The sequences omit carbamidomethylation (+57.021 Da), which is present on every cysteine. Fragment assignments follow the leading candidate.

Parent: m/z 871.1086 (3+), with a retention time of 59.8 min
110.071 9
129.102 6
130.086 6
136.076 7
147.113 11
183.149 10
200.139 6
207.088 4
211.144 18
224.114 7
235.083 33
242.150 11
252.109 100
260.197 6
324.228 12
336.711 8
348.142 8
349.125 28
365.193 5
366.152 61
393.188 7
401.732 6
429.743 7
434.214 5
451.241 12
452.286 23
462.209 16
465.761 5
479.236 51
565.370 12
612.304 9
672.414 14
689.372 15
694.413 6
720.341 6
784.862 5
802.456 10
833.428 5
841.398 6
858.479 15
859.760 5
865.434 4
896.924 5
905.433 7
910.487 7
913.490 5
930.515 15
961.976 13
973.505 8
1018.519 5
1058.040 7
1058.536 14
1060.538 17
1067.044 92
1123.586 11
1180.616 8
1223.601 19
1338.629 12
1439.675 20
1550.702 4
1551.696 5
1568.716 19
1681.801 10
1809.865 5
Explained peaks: y1 +K (147.113), y2 +I (260.197), y5 +RQQ (672.414), y5^2 (336.711), y7 +AD (858.479), y7^2 (429.743), y8 +D (973.505), y9 +S (1060.538), y10 +Y (1223.601), y10^2 (612.304), y11 +D (1338.629), y12 +T (1439.675), y12^2 (720.341), y13 +E (1568.716), y13^2 (784.862), y14 +I (1681.801), y14^2 (841.398), y15 +Q (1809.865), y15^2 (905.433), y16^2 +L (961.976), y17^2 +L (1018.519), y18^2 +P (1067.044), y19^2 +I (1123.586), y20^2 +N (1180.616), b2 +NH (252.109), b3 +N (366.152), b4 +I (479.236), b6 +PL (689.372), b7 +L (802.456), b7^2 (401.732), b8 +Q (930.515), b8^2 (465.761), y1-H2O (129.102), y1-NH3 (130.086), y13-H2O (1550.702), y13-NH3 (1551.696), y15-NH3^2 (896.924), y18-H2O^2 (1058.040), y18-NH3^2 (1058.536), b2-NH3 (235.083), b3-H2O (348.142), b3-NH3 (349.125), b4-NH3 (462.209), b8-NH3 (913.490), a2 (224.114), a4 (451.241), p-NH3^3 (865.434), internal-IP-CO (183.149), internal-IP (211.144), internal-LQ (242.150), internal-IPL (324.228), internal-HNI (365.193), internal-PLLQ (452.286), internal-PLLQI (565.370), internal-PLLQIE (694.413), immonium H (110.071), immonium Y (136.076)
First choice: NHNIPLLQIETDYSDADRQQIK [0.99]
Calculated monoisotopic mass: 2610.3038 Da
Bonds covered: 17 of 21
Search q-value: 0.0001

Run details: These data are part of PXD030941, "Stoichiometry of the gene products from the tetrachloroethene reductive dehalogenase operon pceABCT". Organism: Dehalobacter restrictus. The proteins were cleaved with trypsin. Acquisition details: instrument Orbitrap Exploris 480, fragmentation HCD.